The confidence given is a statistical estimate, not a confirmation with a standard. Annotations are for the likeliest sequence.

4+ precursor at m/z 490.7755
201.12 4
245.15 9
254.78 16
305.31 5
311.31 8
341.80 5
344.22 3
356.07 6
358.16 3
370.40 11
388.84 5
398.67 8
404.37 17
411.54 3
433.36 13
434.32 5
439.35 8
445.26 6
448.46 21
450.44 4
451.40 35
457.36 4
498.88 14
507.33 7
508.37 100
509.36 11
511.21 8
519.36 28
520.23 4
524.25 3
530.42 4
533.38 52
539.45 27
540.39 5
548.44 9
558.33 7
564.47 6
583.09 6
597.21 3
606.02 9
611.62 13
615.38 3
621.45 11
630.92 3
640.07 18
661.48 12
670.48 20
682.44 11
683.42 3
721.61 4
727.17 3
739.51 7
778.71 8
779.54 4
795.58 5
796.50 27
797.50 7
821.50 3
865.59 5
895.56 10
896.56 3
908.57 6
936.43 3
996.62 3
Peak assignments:
  254.78 y(2)++
  311.31 y(3)++
  370.40 b(4)++
  404.37 b(1)
  433.36 y(1)-H2O or y(5)++
  439.35 b(6)-H2O++
  448.46 b(6)++
  451.40 y(1)
  498.88 b(7)++
  508.37 y(2)
  509.36 y(2) 13C
  519.36 b(2)
  520.23 b(2) 13C
  533.38 y(7)++
  539.45 b(8)-H2O++
  548.44 b(8)++
  583.09 y(8)++
  606.02 b(9)++
  611.62 y(9)++
  621.45 y(3)
  640.07 y(10)++
  661.48 b(10)-H2O++
  670.48 b(10)++
  682.44 b(3)
  683.42 b(3) 13C
  739.51 b(4)
  796.50 b(5)
  797.50 b(5) 13C
  865.59 y(5)
  895.56 b(6)
  896.56 b(6) 13C
  996.62 b(7)
Sequence: (itraq8)-VDYGGVTVDELGK(itraq8)
Match confidence: confident
Runners-up: none
Modified residues: an iTRAQ 8-plex tag on the N-terminus and an iTRAQ 8-plex tag on K13
Matched intensity: 78%
Cleavages seen: 12 of 12
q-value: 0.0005
Source protein: Phosphatidylethanolamine-binding protein 1 (Pebp1, P31044)

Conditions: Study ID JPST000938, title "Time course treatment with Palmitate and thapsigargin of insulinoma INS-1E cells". Derived from Rattus rattus. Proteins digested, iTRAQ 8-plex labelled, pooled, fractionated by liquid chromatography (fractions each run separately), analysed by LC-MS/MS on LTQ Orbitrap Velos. Recorded for this sample: material: INS-1E insulinoma cells; strain: INS-1E. The protein sample was treated with trypsin for digestion. Which instrument and fragmentation? LTQ Orbitrap Velos and CID. Low-resolution MS/MS; allow 0.5 m/z on fragment masses.